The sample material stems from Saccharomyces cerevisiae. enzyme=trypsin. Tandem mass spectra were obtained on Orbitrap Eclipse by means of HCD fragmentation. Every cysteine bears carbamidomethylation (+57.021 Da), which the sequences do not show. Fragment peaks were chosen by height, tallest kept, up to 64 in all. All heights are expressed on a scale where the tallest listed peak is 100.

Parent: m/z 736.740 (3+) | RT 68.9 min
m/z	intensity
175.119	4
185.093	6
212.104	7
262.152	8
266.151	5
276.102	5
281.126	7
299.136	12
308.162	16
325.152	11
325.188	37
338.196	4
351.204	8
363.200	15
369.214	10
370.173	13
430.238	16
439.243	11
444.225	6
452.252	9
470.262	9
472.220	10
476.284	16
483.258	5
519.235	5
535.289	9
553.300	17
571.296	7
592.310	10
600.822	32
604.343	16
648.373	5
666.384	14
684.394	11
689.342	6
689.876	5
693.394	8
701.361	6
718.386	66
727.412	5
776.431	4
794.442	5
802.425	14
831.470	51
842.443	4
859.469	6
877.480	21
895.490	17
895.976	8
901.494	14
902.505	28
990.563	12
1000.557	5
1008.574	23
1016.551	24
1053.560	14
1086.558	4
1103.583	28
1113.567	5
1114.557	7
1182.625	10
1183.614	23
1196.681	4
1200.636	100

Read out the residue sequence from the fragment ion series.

The uncharged mass of the precursor at m/z 736.740 (3+) is 2207.198 Da.

With water plus a proton (19.018) as the starting point, the y ladder from the C-terminus reads:
y1 175.119: +156.101 = R
y2 262.152: +87.033 = S
y3 363.200: +101.048 = T
y4 476.284: +113.084 = L/I
y5 604.343: +128.059 = Q
y6 718.386: +114.043 = N
y7 831.470: +113.084 = L/I
y8 902.505: +71.035 = A
y9 1016.551: +114.046 = N
y10 1103.583: +87.032 = S
y11 1200.636: +97.053 = P
Subtract the last y ion from the whole peptide (MH+): 1007.57 = an unassigned stretch

b series, read from the N-terminus, beginning at a proton (1.007):
b2 212.104: +211.097 = a gap, perhaps N + P
b3 325.188: +113.084 = L/I
b ion 693.394: +368.206 = an unassigned stretch
b ion 794.442: +101.048 = T
b ion 895.490: +101.048 = T
b ion 1008.574: +113.084 = L/I

Result: {211.097}L{368.206}TTLPSNALNQLTSR, incomplete where a mass is shown. Read L as L or I.

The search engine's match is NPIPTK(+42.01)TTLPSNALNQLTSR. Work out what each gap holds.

NP accounts for the 211.097 gap (calc. 211.096).
PTK(+42.01) accounts for the 368.206 gap (calc. 368.206).
Total: 2207.191 Da calculated, 2207.198 Da from the precursor.

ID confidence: near certain
Peak identities: 175.119 is y1, 185.093 is int PS, 212.104 is b2, 262.152 is y2, 281.126 is int PSN-H2O, 299.136 is int PSN, 308.162 is b3-NH3, 325.188 is b3, 338.196 is b6-H2O++, 351.204 is int PTK(+42.01)-H2O, 363.200 is y3, 369.214 is int PTK(+42.01), 370.173 is int PSNA, 439.243 is b8-H2O++, 470.262 is int PTK(+42.01)T, 476.284 is y4, 483.258 is int PSNAL, 592.310 is y11-NH3++, 600.822 is y11++, 604.343 is y5, 684.394 is int PTK(+42.01)TTL, 693.394 is b6, 701.361 is y6-NH3, 718.386 is y6, 776.431 is b7-H2O, 794.442 is b7, 831.470 is y7, 877.480 is b8-H2O, 895.490 is b8, 902.505 is y8, 990.563 is b9-H2O, 1008.574 is b9, 1016.551 is y9, 1086.558 is y10-NH3, 1103.583 is y10, 1182.625 is y11-H2O, 1183.614 is y11-NH3, 1200.636 is y11